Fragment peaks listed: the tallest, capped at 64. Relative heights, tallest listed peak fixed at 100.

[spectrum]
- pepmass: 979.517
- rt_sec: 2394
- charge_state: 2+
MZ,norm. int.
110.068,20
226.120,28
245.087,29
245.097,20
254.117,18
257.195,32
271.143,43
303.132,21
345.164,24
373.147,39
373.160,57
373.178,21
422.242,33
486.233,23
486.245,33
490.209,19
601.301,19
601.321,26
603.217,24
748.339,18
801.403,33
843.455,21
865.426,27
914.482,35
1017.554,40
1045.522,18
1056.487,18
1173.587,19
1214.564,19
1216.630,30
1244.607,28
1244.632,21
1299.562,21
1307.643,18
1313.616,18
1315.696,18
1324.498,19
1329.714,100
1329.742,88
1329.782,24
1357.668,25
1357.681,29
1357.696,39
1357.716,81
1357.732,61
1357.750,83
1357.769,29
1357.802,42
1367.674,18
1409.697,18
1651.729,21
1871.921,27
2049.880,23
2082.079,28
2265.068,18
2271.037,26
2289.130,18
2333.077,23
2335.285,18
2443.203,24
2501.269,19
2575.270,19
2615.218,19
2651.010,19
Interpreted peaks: 601.301 [y6] | 490.209 [b4] | 801.403 [b7] | 914.482 [b8] | 1045.522 [b9] | 1173.587 [b10] | 1244.632 [b11] | 1357.716 [b12] | 865.426 [b16++] | 1216.630 [a11] | 1329.714 [a12]
Interpretation: MRMATPLLMQALPM[+15.9949]GALP (90%)
Molecular formula: C85H148N22O22S4; Explained intensity: 21%; Cleavages seen: 8 of 17; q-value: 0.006; From protein: HLA class II histocompatibility antigen gamma chain (CD74, P04233); Location: 107-124; Taxon: Homo sapiens

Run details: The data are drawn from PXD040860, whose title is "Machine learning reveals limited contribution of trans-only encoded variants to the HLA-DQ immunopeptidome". Organism of origin: Homo sapiens. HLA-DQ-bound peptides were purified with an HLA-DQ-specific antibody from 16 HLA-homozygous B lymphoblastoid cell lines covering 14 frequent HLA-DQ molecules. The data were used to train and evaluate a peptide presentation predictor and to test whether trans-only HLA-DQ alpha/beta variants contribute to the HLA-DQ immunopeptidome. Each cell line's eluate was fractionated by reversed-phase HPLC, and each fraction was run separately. Experimental condition: run type: fraction series; strain: IHW09093; material: HLA-homozygous B lymphoblastoid cells; medium: RPMI with 15% fetal bovine serum and sodium pyruvate; extract: HLA-DQ-bound peptides (SPVL3 antibody affinity eluate); fraction: RP-HPLC fraction 28. Protease: none. The mass spectrometer was TripleTOF 5600.